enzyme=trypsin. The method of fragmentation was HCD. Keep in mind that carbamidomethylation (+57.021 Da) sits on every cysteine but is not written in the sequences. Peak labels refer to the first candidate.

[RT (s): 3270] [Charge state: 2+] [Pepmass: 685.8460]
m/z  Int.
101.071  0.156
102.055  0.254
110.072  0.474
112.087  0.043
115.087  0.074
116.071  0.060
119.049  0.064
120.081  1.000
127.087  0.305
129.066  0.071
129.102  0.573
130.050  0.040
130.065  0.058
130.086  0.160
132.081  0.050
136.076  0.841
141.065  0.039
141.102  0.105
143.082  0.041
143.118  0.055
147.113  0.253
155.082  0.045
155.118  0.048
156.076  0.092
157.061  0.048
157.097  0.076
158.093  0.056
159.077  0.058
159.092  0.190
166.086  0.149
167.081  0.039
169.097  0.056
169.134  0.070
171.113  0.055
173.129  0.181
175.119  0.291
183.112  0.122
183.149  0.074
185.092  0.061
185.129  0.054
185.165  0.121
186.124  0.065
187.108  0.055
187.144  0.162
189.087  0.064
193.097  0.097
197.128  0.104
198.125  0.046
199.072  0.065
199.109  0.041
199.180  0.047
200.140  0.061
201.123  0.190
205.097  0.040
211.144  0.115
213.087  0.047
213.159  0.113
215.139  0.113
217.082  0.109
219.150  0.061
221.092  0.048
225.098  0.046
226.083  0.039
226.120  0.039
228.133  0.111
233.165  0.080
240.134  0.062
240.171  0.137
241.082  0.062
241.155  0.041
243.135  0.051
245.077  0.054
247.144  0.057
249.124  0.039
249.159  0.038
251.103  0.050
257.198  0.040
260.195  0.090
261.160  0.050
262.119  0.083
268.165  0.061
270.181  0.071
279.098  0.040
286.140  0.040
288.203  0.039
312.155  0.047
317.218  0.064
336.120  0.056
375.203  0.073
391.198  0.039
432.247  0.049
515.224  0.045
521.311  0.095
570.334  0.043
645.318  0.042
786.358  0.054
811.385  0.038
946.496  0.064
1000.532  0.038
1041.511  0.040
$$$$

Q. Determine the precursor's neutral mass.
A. 1369.677 Da, calculated as (m/z − 1.00728) × 2.

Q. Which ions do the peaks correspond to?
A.
147.113	y1+ +K
260.195	y2+ +I
521.311	y4+ +NF
1041.511	y8+
201.123	b2+ +IS
129.102	y1-H2O+
130.086	y1-NH3+
183.112	b2-H2O+
312.155	b3-H2O+
173.129	a2+
375.203	internal INF
391.198	internal YIN
102.055	imm. E
120.081	imm. F
136.076	imm. Y

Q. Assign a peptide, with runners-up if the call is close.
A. ISEEDYINFIK (secure)

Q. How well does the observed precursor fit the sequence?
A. Calculated m/z 685.8456 implies an error of +0.7 ppm.